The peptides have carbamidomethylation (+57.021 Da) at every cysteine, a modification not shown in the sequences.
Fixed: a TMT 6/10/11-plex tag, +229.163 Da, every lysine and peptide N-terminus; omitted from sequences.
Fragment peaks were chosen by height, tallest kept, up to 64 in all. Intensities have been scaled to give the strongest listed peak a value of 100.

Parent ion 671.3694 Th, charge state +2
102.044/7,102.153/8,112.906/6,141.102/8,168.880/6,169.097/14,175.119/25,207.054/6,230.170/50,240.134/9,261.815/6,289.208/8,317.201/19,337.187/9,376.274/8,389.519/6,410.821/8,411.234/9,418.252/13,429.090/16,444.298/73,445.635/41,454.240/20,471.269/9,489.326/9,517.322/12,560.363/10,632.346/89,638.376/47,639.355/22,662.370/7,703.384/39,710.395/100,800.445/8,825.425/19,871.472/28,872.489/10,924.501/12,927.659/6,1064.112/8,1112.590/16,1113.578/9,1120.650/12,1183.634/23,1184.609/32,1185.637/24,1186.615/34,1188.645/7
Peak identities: 175.119 [y1], 471.269 [y5], 639.355 [y7], 710.395 [y8], 825.425 [y9], 924.501 [y10], 317.201 [b1], 418.252 [b2], 517.322 [b3], 632.346 [b4], 703.384 [b5], 800.445 [b6], 871.472 [b7], 454.240 [y5-NH3], 289.208 [a1], 489.326 [a3], 662.370 [p-H2O^2], 141.102 [internal AP-CO], 169.097 [internal AP], 240.134 [internal APA], 337.187 [internal APAP], 230.170 [whole tag]
Best match: STVDAPAPAAGR (high)
Modifications: only the fixed ones | Chemical formula: C54[13C]4H97N16[15N]O19 | Calculated mass: 1340.7251 Da | Precursor mass error: -0.6 ppm | Backbone bonds with an ion: 8 of 11 | Protein: T-complex protein 1 subunit eta (Cct7, A0A8I6AR12) | Residues: 525-536 | Neutral mass: 1340.724 Da | Residues the ladder does not order: P8-G11

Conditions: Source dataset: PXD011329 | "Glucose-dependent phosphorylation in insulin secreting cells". Biological source: Rattus norvegicus. Recorded for this sample: strain: INS-1E; material: cell lysate; medium: Krebs-Ringer bicarbonate HEPES buffer; multiplexed conditions: high glucose 16.7 mM and low glucose 2.5 mM at 5, 30 and 60 min. The peptides result from digestion with trypsin. Instrument = LTQ Orbitrap Elite.